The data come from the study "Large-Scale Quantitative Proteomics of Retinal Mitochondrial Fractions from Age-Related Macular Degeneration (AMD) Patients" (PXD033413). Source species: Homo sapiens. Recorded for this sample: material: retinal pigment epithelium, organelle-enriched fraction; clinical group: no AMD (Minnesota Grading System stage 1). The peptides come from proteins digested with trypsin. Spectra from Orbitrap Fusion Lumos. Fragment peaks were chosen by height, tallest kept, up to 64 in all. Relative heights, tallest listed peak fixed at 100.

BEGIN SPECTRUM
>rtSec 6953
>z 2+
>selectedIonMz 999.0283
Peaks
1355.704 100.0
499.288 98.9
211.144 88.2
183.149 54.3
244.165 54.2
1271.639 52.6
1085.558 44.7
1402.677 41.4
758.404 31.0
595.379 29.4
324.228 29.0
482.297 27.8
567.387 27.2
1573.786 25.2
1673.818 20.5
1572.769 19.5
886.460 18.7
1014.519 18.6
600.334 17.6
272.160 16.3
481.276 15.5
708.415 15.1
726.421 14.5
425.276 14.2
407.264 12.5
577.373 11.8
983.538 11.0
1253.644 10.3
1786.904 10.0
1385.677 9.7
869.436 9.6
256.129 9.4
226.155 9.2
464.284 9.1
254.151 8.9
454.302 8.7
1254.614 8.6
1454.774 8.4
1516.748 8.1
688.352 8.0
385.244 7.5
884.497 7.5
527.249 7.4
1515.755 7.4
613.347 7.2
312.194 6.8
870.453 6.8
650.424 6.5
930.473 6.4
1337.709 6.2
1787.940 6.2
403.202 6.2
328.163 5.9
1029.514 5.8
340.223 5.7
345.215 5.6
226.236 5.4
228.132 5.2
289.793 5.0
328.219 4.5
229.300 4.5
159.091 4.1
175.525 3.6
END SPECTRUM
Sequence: PLLTGLMWAQQGTTPGTPK
Certainty: confident
Modifications: none | Formula: C90H145N23O26S | Monoisotopic mass: 1996.0452 Da | Matched intensity: 77% | Bonds covered: 14 of 18 | Protein: Mannosyl-oligosaccharide glucosidase (MOGS, Q13724) | Location: 114-132 | Organism: Homo sapiens | Neutral mass: 1996.042 Da | Order taken from the database: P1-L2, G12-T13, P15-G16, P18-K19
Fragment matches:
159.091,immonium W
183.149,a2
211.144,b2
226.155,y2-H2O
244.165,y2
254.151,int(LTG-H2O)
256.129,int(TPG)
272.160,int(LTG)
324.228,b3
328.163,int(AQQ)
345.215,y3
385.244,int(LLTG)
403.202,int(TGLM)
407.264,b4-H2O
425.276,b4
454.302,a5
464.284,b5-H2O
481.276,y5-H2O
482.297,b5
499.288,y5
567.387,a6
577.373,b6-H2O
595.379,b6
600.334,y6
708.415,b7-H2O
726.421,b7
758.404,y8
869.436,y9-NH3
886.460,y9
983.538,b9
1014.519,y10
1085.558,y11
1254.614,y12-NH3
1271.639,y12
1402.677,y13
1515.755,y14
1516.748,y14 isotope
1572.769,y15
1673.818,y16
1786.904,y17